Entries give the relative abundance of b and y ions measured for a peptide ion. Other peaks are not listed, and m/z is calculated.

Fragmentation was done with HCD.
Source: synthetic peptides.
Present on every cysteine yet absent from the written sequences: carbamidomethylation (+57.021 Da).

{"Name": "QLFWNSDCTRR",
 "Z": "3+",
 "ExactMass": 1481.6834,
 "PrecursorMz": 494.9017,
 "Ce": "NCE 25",
 "mass": [677.82, 621.28, 592.30, 547.74, 454.70, 397.68, 389.22, 354.17, 296.65, 242.15, 175.12],
 "i": [9, 100, 2, 86, 68, 14, 2, 2, 10, 6, 2],
 "ann": ["y10(2+)", "y9(2+)", "y4", "y8(2+)", "y7(2+)", "y6(2+)", "b3", "y5(2+)", "y4(2+)", "b2", "y1"]}

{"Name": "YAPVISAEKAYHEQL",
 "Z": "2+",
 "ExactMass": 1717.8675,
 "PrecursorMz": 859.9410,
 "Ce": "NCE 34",
 "mass": [1484.77, 1459.72, 1387.72, 1330.68, 1288.65, 1193.62, 1175.57, 1088.54, 1017.50, 959.52, 888.46, 831.42, 794.39, 760.36, 742.89, 730.36, 694.36, 689.33, 644.83, 631.34, 597.31, 588.29, 544.77, 544.31, 526.26, 431.23, 389.20, 332.16, 260.16, 235.11, 132.10],
 "i": [19, 2, 17, 4, 63, 4, 100, 30, 23, 12, 34, 2, 2, 33, 56, 3, 8, 32, 25, 2, 13, 15, 3, 8, 78, 32, 8, 51, 14, 43, 4],
 "ann": ["y13", "b13", "y12", "b12", "y11", "b11", "y10", "y9", "y8", "b9", "y7", "b8", "b14(2+)", "y6", "y13(2+)", "b13(2+)", "y12(2+)", "y5", "y11(2+)", "b6", "b11(2+)", "y10(2+)", "y9(2+)", "b5", "y4", "b4", "y3", "b3", "y2", "b2", "y1"]}

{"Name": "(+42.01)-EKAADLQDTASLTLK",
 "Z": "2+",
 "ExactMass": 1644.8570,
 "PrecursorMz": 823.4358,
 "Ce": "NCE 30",
 "mass": [1499.76, 1474.81, 1386.67, 1346.72, 1285.63, 1275.68, 1204.64, 1172.54, 1089.61, 1085.51, 1014.47, 976.53, 913.43, 848.47, 798.40, 737.91, 733.45, 693.84, 670.34, 632.40, 586.78, 561.36, 557.26, 543.26, 507.74, 474.33, 442.23, 371.19, 361.24, 300.16, 260.20, 147.11],
 "i": [1, 2, 3, 59, 4, 82, 64, 6, 60, 5, 3, 56, 15, 46, 11, 79, 39, 6, 13, 19, 3, 35, 49, 3, 4, 19, 53, 100, 50, 28, 33, 34],
 "ann": ["b14", "y14", "b13", "y13", "b12", "y12", "y11", "b11", "y10", "b10", "b9", "y9", "b8", "y8", "b7", "y14(2+)", "y7", "b13(2+)", "b6", "y6", "b11(2+)", "y5", "b5", "b10(2+)", "b9(2+)", "y4", "b4", "b3", "y3", "b2", "y2", "y1"]}